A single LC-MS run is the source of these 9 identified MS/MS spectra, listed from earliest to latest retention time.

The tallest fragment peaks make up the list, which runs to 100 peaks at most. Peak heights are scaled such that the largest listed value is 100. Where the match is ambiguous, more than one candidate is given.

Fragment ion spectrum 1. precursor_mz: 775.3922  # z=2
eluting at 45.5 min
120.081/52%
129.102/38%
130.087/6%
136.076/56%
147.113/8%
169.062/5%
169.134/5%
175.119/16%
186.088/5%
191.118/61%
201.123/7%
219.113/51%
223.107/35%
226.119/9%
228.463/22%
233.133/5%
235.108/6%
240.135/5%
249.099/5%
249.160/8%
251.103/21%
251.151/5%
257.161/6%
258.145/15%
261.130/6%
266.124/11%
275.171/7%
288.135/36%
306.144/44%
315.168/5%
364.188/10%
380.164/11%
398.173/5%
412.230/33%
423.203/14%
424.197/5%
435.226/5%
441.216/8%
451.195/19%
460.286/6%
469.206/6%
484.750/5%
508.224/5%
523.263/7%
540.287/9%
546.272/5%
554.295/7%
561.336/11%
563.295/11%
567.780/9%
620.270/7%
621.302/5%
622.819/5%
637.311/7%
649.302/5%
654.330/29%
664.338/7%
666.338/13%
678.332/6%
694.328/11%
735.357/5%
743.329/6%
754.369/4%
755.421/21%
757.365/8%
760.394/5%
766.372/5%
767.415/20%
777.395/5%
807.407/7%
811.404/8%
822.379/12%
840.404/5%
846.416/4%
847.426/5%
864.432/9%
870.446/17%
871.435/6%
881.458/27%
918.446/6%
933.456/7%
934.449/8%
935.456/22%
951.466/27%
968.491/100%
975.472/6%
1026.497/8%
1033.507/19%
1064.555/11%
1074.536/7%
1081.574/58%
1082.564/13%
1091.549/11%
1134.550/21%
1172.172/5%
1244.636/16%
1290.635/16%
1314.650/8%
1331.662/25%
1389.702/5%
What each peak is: y1 +K 147.113, y2 +Q 275.171, y3 +H 412.230, y4 +Q 540.287, y5 +N 654.330, y6 +L 767.415, y7 +N 881.458, y8 +S 968.491, y8^2 484.750, y9 +L 1081.574, y10 +Y 1244.636, y10^2 622.819, y11 +S 1331.662, y11^2 666.338, b2 +AF 219.113, b3 +S 306.144, b4 +Y 469.206, y1-H2O 129.102, y1-NH3 130.087, y2-H2O 257.161, y2-NH3 258.145, y4-NH3 523.263, y5-NH3 637.311, y7-NH3 864.432, y8-NH3 951.466, y9-NH3 1064.555, y11-NH3 1314.650, b3-H2O 288.135, b4-H2O 451.195, a2 191.118, a4 441.216, int LS 201.123, int SY-CO 223.107, int FS 235.108, int SY 251.103, int QH 266.124, int LSN 315.168, int SYL 364.188, int FSY 398.173, int NQHQ 508.224, F immonium 120.081, Y immonium 136.076
Peptide call: AFSYLSNLNQHQK
Confidence: 0.99
Modified residues: none
Theoretical neutral mass: 1548.7685 Da
Protein match: Zinc finger protein 184 (ZNF184, Q99676)
Residues: 510-522

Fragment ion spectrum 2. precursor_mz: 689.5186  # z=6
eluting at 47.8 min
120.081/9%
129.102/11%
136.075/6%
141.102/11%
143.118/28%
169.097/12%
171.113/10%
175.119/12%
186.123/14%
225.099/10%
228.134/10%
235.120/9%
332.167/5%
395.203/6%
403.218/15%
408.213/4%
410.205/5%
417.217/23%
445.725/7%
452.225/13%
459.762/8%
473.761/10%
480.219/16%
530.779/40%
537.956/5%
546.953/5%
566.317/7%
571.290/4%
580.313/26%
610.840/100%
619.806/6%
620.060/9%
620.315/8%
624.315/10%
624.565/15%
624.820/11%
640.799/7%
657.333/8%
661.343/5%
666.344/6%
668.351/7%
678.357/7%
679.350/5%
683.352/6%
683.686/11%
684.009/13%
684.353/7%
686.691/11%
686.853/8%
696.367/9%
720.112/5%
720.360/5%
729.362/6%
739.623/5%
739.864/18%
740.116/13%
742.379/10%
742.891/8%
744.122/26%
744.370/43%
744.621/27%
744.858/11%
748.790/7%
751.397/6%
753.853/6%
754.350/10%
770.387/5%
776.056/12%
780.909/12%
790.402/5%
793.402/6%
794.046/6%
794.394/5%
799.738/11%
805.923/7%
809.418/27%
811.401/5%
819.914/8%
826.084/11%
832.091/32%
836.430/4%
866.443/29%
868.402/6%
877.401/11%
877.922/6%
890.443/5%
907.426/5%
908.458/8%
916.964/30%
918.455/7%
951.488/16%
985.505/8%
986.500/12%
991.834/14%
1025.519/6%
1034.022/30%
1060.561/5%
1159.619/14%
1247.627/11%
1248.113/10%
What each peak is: y1 +R 175.119, y9 951.488, y11^2 +LR 610.840, y12^2 +D 668.351, y14^2 +PQ 780.909, y15^2 +G 809.418, y16^2 +N 866.443, y17^2 +T 916.964, y18^2 +H 985.505, y18^3 657.333, y19^2 +P 1034.022, y21^3 +SA 742.379, y22^3 +T 776.056, y23^3 +A 799.738, y24^2 +P 1247.627, y24^3 832.091, y29^3 991.834, b2 +GL 171.113, b4 +SH 395.203, b7 +SLT 696.367, b8^2 +H 417.217, b9^2 +L 473.761, b10 +N 1060.561, b10^2 530.779, b11 +V 1159.619, b11^2 580.313, b15^2 751.397, b16^2 +H 819.914, b16^3 546.953, b27^3 890.443, y8-H2O 836.430, y17-NH3^2 908.458, y19-NH3^2 1025.519, b7-H2O 678.357, b8-H2O^2 408.213, b16-NH3^2 811.401, a2 143.118, int PA-CO 141.102, int PA 169.097, int SH 225.099, int LN 228.134, int HP 235.120, int PSTGH 480.219, F immonium 120.081
Peptide call: GLSHSLTHLNVPSTGHPATSAPHTNGPQDLRPSTSGVTFR
Confidence: 0.99
Modified residues: none
Theoretical neutral mass: 4131.0635 Da
Protein match: RBPJ-interacting and tubulin-associated protein 1 (RITA1, Q96K30)
Residues: 197-236

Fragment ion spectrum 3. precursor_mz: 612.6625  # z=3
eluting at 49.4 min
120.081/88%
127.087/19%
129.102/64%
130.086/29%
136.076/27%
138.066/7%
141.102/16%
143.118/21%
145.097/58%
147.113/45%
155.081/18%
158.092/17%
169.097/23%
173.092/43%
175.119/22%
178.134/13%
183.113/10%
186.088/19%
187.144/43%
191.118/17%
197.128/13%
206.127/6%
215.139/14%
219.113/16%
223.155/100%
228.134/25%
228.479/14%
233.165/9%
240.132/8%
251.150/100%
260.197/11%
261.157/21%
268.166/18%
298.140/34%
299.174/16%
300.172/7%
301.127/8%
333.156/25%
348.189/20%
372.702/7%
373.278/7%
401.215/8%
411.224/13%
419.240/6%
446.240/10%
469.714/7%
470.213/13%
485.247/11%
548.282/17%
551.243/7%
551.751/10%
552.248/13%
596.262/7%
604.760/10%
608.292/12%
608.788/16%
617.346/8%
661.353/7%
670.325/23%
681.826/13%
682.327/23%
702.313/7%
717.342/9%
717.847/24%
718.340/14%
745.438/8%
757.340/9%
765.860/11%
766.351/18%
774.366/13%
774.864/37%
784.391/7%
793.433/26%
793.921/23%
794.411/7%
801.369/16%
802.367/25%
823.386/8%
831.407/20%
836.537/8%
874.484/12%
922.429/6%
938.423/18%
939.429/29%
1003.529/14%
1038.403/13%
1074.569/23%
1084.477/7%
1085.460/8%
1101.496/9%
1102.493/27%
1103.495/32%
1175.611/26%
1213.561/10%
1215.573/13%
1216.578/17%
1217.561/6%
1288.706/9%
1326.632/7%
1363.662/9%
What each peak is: y1 +K 147.113, y2 +L 260.197, y3 +L 373.278, y3^2 187.144, y5 +ED 617.346, y6 +K 745.438, y7 +E 874.484, y8 +E 1003.529, y9 +A 1074.569, y10 +T 1175.611, y11 +L 1288.706, y14^2 +PAE 793.433, b2 +HL 251.150, b4 +PA 419.240, b5 +E 548.282, y1-H2O 129.102, y1-NH3 130.086, y5-H2O^2 300.172, b7-H2O^2 372.702, a2 223.155, int PAE 298.140, int LPAE 411.224
Peptide call: HLPAELTAEEKEDLLK
Confidence: 0.99
Modified residues: none
Theoretical neutral mass: 1834.9676 Da
Protein match: RNA-binding region-containing protein 3 (RNPC3, Q96LT9)
Residues: 33-48
Further peaks fit a co-eluting peptide: ATLNAFLYHMGQHSNK, charge 3, m/z 611.30; its peaks: b2 173.092, y2 261.157, y3 348.189, y4 485.247, y6 670.325, y7 801.369, y8 938.423, y9 1101.496

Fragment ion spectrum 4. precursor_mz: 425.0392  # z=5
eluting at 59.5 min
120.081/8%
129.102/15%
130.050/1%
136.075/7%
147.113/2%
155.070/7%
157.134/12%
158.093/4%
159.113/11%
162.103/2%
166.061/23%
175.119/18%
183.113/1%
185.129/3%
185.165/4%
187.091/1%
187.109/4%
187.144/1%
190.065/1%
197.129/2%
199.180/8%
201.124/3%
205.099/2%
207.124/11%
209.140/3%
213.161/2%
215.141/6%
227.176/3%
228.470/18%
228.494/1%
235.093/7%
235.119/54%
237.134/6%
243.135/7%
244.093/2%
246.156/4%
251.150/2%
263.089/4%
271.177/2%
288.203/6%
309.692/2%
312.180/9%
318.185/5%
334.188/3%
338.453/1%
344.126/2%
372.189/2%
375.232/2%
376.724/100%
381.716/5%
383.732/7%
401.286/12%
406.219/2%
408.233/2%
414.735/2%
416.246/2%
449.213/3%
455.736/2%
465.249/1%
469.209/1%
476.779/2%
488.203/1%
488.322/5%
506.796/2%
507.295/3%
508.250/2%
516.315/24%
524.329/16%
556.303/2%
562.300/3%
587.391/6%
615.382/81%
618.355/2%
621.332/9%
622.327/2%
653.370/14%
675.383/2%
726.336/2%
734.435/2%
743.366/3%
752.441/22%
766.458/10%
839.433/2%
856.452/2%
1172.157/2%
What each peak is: y1 +R 175.119, y2 +H 312.180, y4 +VL 524.329, y5 +E 653.370, y6 +L 766.458, y6^2 383.732, y8^2 +SV 476.779, y8^3 318.185, b2 +AL 185.129, b5 +KEN 556.303, y1-NH3 158.093, y3-NH3 408.233, y4-NH3 507.295, b6-NH3^2 334.188, b8-NH3^2 455.736, a2 157.134
Peptide call: ALKENKDQLESVLEVLHR
Confidence: 0.90
Modified residues: none
Theoretical neutral mass: 2120.1590 Da
Protein match: Pleckstrin homology domain-containing family A member 7 (PLEKHA7, Q6IQ23)
Residues: 714-731

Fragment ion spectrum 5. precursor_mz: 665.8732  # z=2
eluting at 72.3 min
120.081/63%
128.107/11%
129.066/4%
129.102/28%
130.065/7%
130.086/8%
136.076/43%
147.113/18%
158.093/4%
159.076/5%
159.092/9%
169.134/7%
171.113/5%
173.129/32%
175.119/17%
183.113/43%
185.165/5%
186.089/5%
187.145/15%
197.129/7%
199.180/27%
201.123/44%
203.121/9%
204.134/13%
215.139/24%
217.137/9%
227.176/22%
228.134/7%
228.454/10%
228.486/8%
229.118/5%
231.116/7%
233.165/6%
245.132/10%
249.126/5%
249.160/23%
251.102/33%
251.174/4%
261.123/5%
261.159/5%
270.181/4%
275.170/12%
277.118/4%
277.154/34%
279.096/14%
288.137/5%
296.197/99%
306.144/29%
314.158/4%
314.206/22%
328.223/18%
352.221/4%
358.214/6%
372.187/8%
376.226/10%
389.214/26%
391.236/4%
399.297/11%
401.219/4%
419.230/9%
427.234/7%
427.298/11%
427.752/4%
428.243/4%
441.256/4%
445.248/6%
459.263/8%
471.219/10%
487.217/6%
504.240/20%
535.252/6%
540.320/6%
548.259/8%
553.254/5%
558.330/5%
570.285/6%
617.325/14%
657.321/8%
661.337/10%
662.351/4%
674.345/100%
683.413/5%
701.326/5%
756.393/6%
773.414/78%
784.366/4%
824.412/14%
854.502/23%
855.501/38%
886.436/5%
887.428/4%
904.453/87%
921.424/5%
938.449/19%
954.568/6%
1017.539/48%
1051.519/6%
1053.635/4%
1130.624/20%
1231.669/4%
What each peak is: y1 +K 147.113, y2 +G 204.134, y3 +A 275.170, y4 +N 389.214, y5 +D 504.240, y6 +L 617.325, y7 +G 674.345, y8 +V 773.414, y9 +M 904.453, y10 +L 1017.539, y11 +L 1130.624, y12 +T 1231.669, b2 +VT 201.123, b3 +L 314.206, b5 +LM 558.330, y1-H2O 129.102, y1-NH3 130.086, y4-NH3 372.187, y5-NH3 487.217, y7-NH3 657.321, y8-NH3 756.393, y9-H2O 886.436, y9-NH3 887.428, b2-H2O 183.113, b3-H2O 296.197, b5-H2O 540.320, a2 173.129, int AG 129.066, int NA-CO 158.093, int GL 171.113, int NA 186.089, int TL-CO 187.145, int TL-H2O 197.129, int LL-CO 199.180, int MV-CO 203.121, int TL 215.139, int LM-CO 217.137, int LL 227.176, int LD 229.118, int MV 231.116, int LM 245.132, int VGL 270.181, int MVG 288.137, int TLL 328.223, int LLM 358.214, int LMVG 401.219, int TLLM 459.263
Peptide call: VTLLMVGLDNAGK
Confidence: 0.99
Modified residues: none
Theoretical neutral mass: 1329.7326 Da
Protein match: ADP-ribosylation factor-like protein 13B (ARL13B, Q3SXY8)
Residues: 22-34

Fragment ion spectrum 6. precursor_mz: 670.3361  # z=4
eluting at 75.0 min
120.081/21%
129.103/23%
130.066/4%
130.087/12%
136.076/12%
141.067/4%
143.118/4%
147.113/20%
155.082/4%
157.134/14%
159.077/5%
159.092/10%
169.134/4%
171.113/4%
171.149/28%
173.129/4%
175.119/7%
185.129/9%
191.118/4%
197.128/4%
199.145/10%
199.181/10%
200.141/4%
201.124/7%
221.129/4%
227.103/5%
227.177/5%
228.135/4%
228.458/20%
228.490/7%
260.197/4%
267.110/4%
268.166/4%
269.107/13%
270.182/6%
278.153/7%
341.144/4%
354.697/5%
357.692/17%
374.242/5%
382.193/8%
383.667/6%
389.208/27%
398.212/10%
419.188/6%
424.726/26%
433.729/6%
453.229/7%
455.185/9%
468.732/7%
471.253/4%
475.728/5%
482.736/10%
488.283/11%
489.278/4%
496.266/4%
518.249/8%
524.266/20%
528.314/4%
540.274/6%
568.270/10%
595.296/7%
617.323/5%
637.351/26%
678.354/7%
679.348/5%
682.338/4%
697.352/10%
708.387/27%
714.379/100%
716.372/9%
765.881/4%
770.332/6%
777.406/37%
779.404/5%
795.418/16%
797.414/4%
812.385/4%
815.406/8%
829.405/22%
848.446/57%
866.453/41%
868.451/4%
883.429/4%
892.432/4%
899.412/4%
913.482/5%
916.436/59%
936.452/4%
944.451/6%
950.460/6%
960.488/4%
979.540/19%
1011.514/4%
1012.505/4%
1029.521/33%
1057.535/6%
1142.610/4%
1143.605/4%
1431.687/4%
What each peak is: y1 +K 147.113, y2 +M 278.153, y6 678.354, y7 +H 815.406, y8 +E 944.451, y9 +L 1057.535, y12 +GWM 1431.687, y13^2 +V 765.881, b2 +VV 199.145, b3 +A 270.182, b9^2 482.736, b10^2 +A 518.249, y1-H2O 129.103, y1-NH3 130.087, a2 171.149, F immonium 120.081, W immonium 159.092
Peptide call: VVAFHESGHALVGWMLEHTEAVMK
Confidence: 0.90
Modified residues: none
Theoretical neutral mass: 2677.3145 Da
Protein match: Mitochondrial inner membrane m-AAA protease component paraplegin (SPG7, Q9UQ90)
Residues: 570-593

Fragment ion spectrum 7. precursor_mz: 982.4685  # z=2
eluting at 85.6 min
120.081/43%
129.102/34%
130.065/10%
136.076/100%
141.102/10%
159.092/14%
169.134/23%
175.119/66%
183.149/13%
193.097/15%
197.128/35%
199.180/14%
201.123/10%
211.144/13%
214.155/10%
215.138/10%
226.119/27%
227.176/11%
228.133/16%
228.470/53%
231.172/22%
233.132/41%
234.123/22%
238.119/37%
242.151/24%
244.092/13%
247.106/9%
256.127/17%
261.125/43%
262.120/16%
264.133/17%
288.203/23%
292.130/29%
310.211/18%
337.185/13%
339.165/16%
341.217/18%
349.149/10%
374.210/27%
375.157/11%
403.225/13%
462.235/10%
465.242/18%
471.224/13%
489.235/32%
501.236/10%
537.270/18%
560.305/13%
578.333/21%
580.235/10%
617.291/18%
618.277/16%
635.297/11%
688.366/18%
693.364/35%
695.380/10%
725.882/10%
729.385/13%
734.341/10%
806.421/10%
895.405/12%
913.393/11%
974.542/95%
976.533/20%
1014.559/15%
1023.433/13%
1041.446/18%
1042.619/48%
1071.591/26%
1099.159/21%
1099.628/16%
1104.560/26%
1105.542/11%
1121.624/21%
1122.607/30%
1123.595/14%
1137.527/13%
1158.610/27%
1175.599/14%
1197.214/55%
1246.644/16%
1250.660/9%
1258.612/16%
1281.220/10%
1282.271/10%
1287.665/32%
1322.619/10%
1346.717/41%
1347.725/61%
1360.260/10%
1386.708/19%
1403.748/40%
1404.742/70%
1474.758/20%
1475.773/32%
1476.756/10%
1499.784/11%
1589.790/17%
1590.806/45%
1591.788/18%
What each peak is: y2 +LV 231.172, b2 +QY 292.130, b5 +TIE 635.297, b7 +YD 913.393, b8 +Q 1041.446, y3-H2O 341.217, b4-NH3 489.235, b5-H2O 617.291, b5-NH3 618.277, b8-H2O 1023.433, b9-NH3 1137.527, a2 264.133, Y immonium 136.076
Peptide call: QYTIEYDQISGSGYQLV
Confidence: 0.90
Modified residues: none
Theoretical neutral mass: 1962.9211 Da
Protein match: Palmitoyltransferase ZDHHC17 (ZDHHC17, Q8IUH5)
Residues: 616-632

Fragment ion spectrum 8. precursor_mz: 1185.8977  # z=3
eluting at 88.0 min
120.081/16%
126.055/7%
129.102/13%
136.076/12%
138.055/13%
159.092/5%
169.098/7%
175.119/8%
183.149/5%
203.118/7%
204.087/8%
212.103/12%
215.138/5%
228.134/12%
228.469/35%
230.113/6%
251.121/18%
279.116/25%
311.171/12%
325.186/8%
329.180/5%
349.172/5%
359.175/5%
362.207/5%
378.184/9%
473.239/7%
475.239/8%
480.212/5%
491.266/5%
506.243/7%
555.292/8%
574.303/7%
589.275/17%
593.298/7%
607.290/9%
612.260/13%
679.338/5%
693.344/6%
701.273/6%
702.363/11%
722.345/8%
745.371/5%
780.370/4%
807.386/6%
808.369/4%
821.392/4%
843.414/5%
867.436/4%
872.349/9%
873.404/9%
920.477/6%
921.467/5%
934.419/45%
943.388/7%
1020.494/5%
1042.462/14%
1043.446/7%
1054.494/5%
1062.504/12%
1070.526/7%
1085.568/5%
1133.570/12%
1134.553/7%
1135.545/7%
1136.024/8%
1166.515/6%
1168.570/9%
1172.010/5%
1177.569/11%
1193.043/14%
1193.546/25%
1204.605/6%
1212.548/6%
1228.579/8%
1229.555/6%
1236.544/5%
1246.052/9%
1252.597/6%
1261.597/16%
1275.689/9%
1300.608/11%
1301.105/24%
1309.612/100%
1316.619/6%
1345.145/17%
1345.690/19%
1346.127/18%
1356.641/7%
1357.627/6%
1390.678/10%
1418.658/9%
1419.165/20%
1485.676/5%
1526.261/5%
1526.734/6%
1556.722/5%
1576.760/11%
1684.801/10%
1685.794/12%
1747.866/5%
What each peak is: y3 +DSK 349.172, y4 +M 480.212, y5 +L 593.298, y6 +E 722.345, y8 +PD 934.419, y9 +K 1062.504, y10 +A 1133.570, y12 +KE 1390.678, y13 +W 1576.760, y21^2 1212.548, y23^2 +PP 1309.612, y24^2 +A 1345.145, y25^2 +F 1418.658, b2 +FM 279.116, b3 +V 378.184, b4 +Q 506.243, b5 +T 607.290, b7 +IF 867.436, y1-H2O 129.102, y13-NH3^2 780.370, y23-H2O^2 1300.608, y23-NH3^2 1301.105, b5-H2O 589.275, b6-H2O 702.363, b8-H2O 920.477, b8-NH3 921.467, a2 251.121, int AP 169.098, int PN 212.103, int TI 215.138, int VQ 228.134, int QT 230.113, int VQT-H2O 311.171, int VQT 329.180, int MVQ 359.175, int TIF 362.207, int PPNTSD 612.260, F immonium 120.081, W immonium 159.092, y25^2 isotope 1419.165
Peptide call: FMVQTIFAPPNTSDMEAVWKEAKPDELMDSK
Confidence: 0.99
Modified residues: none
Theoretical neutral mass: 3554.6772 Da
Protein match: Vesicle-associated membrane protein-associated protein A (VAPA, Q9P0L0)
Residues: 95-125

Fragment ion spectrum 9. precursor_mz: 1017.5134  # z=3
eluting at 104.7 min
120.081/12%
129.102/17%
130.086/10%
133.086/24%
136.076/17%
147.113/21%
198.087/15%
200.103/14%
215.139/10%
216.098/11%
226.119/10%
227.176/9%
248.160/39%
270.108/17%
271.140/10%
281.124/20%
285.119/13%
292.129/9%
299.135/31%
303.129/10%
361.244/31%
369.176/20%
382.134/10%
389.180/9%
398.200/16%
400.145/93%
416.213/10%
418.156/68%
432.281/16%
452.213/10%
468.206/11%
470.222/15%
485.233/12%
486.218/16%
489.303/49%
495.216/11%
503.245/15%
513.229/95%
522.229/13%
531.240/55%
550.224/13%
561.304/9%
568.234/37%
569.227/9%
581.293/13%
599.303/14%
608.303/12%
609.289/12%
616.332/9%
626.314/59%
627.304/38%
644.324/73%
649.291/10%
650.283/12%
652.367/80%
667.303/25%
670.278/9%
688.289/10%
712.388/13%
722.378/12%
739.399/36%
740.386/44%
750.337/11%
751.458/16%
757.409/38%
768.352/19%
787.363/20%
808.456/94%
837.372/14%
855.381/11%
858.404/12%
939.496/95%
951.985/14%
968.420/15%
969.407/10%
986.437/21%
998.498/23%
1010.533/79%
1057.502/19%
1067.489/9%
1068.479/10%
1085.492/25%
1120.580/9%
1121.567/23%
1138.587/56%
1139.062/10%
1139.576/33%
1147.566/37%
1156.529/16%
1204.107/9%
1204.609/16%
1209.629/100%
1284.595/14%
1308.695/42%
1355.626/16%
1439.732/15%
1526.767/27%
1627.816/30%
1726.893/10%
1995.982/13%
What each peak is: y1 +K 147.113, y2 +T 248.160, y3 +L 361.244, y4 +A 432.281, y5 +G 489.303, y6 +Y 652.367, y8 +GV 808.456, y9 +M 939.496, y10 +A 1010.533, y11 +Q 1138.587, y13 +VA 1308.695, y14 +M 1439.732, y15 +S 1526.767, y16 +T 1627.816, y17 +V 1726.893, y20 +PGD 1995.982, y20^2 998.498, y23^2 +PSN 1147.566, y24^2 +L 1204.107, b4 418.156, b5 +I 531.240, b6 +L 644.324, b7 +L 757.409, y1-H2O 129.102, y1-NH3 130.086, y11-H2O 1120.580, y11-NH3 1121.567, b4-H2O 400.145, b5-H2O 513.229, b6-H2O 626.314, b6-NH3 627.304, b7-H2O 739.399, b7-NH3 740.386, a5 503.245, a6 616.332, int NT-H2O 198.087, int AQ 200.103, int TI 215.139, int NT 216.098, int IL 227.176, int PGD 270.108, int AQA 271.140, int PSN-H2O 281.124, int SNT-H2O 285.119, int YGA 292.129, int PSN 299.135, int SNT 303.129, int PGDV 369.176, int SNTI 416.213, int PGDVT 470.222, int PSNPGD 568.234, Y immonium 136.076, y24^2 isotope 1204.609
Peptide call: DSNTILLPSNPGDVTSMVAQAMGVYGALTK
Confidence: 0.99
Modified residues: none
Theoretical neutral mass: 3049.5100 Da
Protein match: Stomatin-like protein 2, mitochondrial (STOML2, Q9UJZ1)
Residues: 292-321

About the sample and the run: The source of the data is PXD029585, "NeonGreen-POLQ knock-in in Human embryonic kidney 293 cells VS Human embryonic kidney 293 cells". Organism(s): Homo sapiens. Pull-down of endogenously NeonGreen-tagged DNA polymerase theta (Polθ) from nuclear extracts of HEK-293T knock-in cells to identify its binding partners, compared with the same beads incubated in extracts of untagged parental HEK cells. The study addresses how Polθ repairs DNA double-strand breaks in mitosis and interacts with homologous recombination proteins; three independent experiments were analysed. Recorded for this sample: strain: HEK-293T; material: nuclear extract; extract: mNeonGreen-Trap immunoprecipitation. Enzymatic digestion was performed using trypsin. Note that the data were acquired on Orbitrap Exploris 480 with HCD fragmentation.